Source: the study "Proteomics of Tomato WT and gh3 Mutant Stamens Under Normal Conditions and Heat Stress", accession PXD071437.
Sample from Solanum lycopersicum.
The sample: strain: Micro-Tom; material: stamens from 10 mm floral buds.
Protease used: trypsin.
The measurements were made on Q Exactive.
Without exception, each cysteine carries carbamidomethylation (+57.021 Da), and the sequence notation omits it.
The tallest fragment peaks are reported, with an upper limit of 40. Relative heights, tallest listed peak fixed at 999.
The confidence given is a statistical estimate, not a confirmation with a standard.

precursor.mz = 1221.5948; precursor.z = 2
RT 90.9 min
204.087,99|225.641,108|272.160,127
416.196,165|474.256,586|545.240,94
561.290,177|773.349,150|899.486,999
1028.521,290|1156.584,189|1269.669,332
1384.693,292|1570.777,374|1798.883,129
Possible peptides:
  VGMQVEDLWDIQEPQLSPTEK [0.99]
Theoretical neutral mass: 2441.1784 Da | Precursor mass error: -1.4 ppm | Bond coverage: 10 of 20 | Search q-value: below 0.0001 | Measured neutral mass: 2441.175 Da | Order not shown by the fragments: V1-Q4, V5-E6, D7-L8, P14-L16, P18-K21
Peak annotations: 416.196 (b4) | 474.256 (y4) | 561.290 (y5) | 899.486 (y8) | 1028.521 (y9) | 1156.584 (y10) | 1269.669 (y11) | 1384.693 (y12) | 1570.777 (y13) | 1798.883 (y15)